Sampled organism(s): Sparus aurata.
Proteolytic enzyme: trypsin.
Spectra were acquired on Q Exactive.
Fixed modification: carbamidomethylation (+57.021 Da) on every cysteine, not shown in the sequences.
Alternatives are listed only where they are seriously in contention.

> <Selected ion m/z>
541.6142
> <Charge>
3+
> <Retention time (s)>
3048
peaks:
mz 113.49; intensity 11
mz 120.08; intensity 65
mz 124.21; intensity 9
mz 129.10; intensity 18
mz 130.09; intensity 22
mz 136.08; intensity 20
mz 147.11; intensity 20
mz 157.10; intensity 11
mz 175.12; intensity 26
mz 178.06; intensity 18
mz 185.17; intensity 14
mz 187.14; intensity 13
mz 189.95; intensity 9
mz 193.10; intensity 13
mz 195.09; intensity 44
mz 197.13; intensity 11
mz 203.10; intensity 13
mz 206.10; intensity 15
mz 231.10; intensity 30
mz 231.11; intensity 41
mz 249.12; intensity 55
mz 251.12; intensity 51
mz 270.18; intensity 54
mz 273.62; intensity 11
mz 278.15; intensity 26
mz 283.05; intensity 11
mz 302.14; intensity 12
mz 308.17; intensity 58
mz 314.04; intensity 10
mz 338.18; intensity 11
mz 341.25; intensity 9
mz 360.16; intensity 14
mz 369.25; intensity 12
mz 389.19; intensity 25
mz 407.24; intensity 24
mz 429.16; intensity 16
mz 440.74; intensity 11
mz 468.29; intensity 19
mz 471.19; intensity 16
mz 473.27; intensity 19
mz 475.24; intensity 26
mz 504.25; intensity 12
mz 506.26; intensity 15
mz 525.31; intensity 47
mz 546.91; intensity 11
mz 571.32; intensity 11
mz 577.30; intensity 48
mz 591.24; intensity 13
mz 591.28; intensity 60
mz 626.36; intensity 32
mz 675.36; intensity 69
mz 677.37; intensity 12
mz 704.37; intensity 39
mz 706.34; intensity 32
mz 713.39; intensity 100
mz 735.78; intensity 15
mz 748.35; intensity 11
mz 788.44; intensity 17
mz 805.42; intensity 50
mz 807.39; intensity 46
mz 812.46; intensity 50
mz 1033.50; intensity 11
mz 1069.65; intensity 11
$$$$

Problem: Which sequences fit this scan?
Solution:
* GHLVPSDEITVHYR, 99%

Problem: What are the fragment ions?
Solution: {"136.08": "immonium Y", "175.12": "y1", "195.09": "b2", "308.17": "b3", "338.18": "y2", "407.24": "b4", "429.16": "internal-PSDE", "475.24": "y3", "675.36": "y5", "706.34": "b7", "788.44": "y6"}

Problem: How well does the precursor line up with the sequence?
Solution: The calculated m/z equals 541.6144; accordingly, the error equals -0.3 ppm.

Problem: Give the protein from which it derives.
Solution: Isoleucine--tRNA ligase, cytoplasmic (IARS1, A0A671U5C9), residues 1027 to 1040.

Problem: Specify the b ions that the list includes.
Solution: b2, b3, b4 and b7.

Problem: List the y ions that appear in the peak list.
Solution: y1, y2, y3, y5 and y6.